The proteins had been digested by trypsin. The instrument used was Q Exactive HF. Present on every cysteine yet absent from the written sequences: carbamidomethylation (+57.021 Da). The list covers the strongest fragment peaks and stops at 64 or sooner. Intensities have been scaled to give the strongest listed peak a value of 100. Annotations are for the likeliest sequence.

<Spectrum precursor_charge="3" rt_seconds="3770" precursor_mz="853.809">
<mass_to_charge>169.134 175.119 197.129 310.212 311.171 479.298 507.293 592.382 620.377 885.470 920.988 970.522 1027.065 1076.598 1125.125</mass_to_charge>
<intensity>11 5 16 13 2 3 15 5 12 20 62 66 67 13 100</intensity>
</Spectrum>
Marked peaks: 175.119 = y1+ +R, 885.470 = y15++, 920.988 = y16++ +A, 970.522 = y17++ +V, 1027.065 = y18++ +I, 1076.598 = y19++ +V, 1125.125 = y20++ +P, 311.171 = b3+ +(-17.03)-QAK, 507.293 = b5+ +PV, 620.377 = b6+ +I, 479.298 = a5+, 592.382 = a6+, 169.134 = PV-CO internal, 197.129 = PV internal, 310.212 = PVI internal
Peptide call: (-17.03)-QAKPVIVATQVLESMIQNPRPTR
Chance of being right: 90%
Modifications: cyclisation to pyroglutamate on the N-terminus; Formula: C112H191N33O33S; Share of listed intensity explained: 100%; Bond coverage: 7 of 22; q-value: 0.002